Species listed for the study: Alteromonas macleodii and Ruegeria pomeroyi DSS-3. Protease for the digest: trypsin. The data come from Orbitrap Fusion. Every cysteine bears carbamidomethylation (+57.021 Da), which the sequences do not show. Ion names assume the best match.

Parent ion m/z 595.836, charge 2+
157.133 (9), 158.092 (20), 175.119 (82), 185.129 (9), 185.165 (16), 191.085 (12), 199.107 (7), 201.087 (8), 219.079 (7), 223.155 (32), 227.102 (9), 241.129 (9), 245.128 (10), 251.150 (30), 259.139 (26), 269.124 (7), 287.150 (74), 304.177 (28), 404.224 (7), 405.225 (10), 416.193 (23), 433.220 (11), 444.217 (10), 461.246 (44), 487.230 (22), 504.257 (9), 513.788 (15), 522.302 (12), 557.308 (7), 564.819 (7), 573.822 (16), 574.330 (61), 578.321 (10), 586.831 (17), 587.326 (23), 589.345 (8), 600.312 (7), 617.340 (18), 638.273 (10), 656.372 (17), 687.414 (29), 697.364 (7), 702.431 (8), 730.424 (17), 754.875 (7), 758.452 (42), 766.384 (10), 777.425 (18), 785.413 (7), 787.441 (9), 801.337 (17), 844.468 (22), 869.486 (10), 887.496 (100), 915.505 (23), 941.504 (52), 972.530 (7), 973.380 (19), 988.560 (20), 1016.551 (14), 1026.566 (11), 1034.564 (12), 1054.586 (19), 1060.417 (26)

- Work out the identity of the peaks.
  175.12 -> y1; 404.22 -> y4; 461.25 -> y5; 574.33 -> y6; 687.41 -> y7; 758.45 -> y8; 887.50 -> y9; 522.30 -> y10(2+); 304.18 -> b2; 433.22 -> b3; 504.26 -> b4; 617.34 -> b5; 730.42 -> b6; 787.44 -> b7; 844.47 -> b8; 915.51 -> b9; 1016.55 -> b10; 158.09 -> y1-17; 259.14 -> y2-17; 444.22 -> y5-17; 557.31 -> y6-17; 869.49 -> y9-18; 1026.57 -> y10-17; 513.79 -> y10-17(2+); 287.15 -> b2-17; 416.19 -> b3-17; 487.23 -> b4-17; 600.31 -> b5-17; 405.23 -> a3; 589.35 -> a5; 702.43 -> a6; 988.56 -> a10; 586.83 -> precursor-18(2+); 587.33 -> precursor-17(2+); 157.13 -> internal AI-28; 185.13 -> internal AI; 201.09 -> internal EA

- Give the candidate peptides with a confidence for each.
  FREAILGGATR, secure, 99%

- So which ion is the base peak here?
  The identity of the m/z 887.496 peak is y9: the last 9 residues (EAILGGATR), charge 1+.

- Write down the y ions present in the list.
  y1, y4, y5, y6, y7, y8, y9 and y10.